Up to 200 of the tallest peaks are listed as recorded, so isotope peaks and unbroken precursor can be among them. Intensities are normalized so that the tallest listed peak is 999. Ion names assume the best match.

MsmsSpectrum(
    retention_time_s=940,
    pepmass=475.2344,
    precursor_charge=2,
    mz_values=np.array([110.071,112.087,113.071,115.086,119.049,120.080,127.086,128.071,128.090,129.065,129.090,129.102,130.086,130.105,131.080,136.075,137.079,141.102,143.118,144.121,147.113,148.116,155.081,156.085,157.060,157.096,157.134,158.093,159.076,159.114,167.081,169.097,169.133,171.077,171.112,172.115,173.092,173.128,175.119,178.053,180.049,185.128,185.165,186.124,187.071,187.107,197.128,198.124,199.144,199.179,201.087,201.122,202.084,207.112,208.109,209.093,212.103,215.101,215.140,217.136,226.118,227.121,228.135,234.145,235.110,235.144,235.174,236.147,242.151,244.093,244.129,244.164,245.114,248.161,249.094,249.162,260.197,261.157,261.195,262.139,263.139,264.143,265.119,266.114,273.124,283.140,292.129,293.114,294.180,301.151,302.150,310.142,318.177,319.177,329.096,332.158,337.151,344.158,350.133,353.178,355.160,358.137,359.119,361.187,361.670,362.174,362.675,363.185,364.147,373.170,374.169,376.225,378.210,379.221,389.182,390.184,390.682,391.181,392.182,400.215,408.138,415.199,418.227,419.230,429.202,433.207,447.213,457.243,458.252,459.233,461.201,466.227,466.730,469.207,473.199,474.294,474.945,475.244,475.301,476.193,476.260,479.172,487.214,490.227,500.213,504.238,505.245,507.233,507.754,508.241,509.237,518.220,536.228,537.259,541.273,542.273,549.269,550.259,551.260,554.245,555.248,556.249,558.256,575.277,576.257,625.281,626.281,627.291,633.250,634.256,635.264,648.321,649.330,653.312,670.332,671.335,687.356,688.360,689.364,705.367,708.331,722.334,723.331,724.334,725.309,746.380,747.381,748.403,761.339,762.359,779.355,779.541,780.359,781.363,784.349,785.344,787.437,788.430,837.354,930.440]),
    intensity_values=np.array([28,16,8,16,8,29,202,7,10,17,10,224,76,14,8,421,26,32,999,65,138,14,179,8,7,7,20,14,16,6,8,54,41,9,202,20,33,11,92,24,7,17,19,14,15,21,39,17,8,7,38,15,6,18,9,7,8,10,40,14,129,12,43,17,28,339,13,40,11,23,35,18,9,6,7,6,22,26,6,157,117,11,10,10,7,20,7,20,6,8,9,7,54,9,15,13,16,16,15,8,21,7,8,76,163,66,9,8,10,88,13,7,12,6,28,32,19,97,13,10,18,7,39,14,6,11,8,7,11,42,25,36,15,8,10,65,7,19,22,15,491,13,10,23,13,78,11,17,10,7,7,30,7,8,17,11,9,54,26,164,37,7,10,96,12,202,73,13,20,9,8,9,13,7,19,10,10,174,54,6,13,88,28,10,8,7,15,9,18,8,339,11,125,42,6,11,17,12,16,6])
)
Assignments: 127.086 is int GP-CO; 128.090 is int GP-CO M+1; 129.102 is y1-H2O; 130.086 is y1-NH3; 130.105 is y1-H2O M+1; 136.075 is imm Y; 137.079 is imm Y M+1; 141.102 is int PA-CO; 143.118 is a2; 144.121 is a2 M+1; 147.113 is y1; 148.116 is y1 M+1; 155.081 is int GP; 156.085 is int GP M+1; 169.097 is int PA; 171.112 is b2; 172.115 is b2 M+1; 207.112 is int AY-CO; 226.118 is int GPA; 227.121 is int GPA M+1; 228.135 is b3; 235.110 is int AY; 244.129 is y2-H2O; 245.114 is y2-NH3; 262.139 is y2; 265.119 is int YE-CO; 293.114 is int YE; 332.158 is int PAY; 361.670 is y6++; 362.174 is y6++ M+1; 362.675 is y6++ M+2; 364.147 is int AYE; 373.170 is y3-H2O; 378.210 is b5-H2O; 389.182 is int GPAY; 390.184 is y7++; 390.682 is y7++ M+1; 391.181 is y3; 392.182 is y3 M+1; 408.138 is int YED; 461.201 is int PAYE; 466.227 is prec-H2O++; 466.730 is prec-H2O++ M+1; 541.273 is b6-H2O; 542.273 is b6-H2O M+1; 554.245 is y4; 555.248 is y4 M+1; 556.249 is y4 M+2; 625.281 is y5; 626.281 is y5 M+1; 722.334 is y6; 723.331 is y6 M+1; 724.334 is y6 M+2; 761.339 is y7-H2O; 779.355 is y7; 780.359 is y7 M+1; 781.363 is y7 M+2; 785.344 is b8-H2O
Best match: GIGPAYEDK
How sure: 99%
Modified residues: none
Theoretical neutral mass: 948.4553 Da
Intensity explained: 59%
Precursor neutral mass: 948.454 Da
Order not shown by the fragments: G1-I2
Likely interfering peptide: YVLAGEGNK, 2+, precursor 475.75. Ions: 261.157 is y2; 263.139 is b2; 318.177 is y3; 376.225 is b3; 504.238 is y5; 575.277 is y6; 688.360 is y7

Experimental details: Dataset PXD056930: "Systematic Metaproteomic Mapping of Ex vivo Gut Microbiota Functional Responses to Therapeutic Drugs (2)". Recorded for this sample: organism: human gut metagenome; material: feces (ex vivo cultured gut microbiota). enzyme=trypsin. Instrument: Orbitrap Exploris 480; fragmentation: HCD.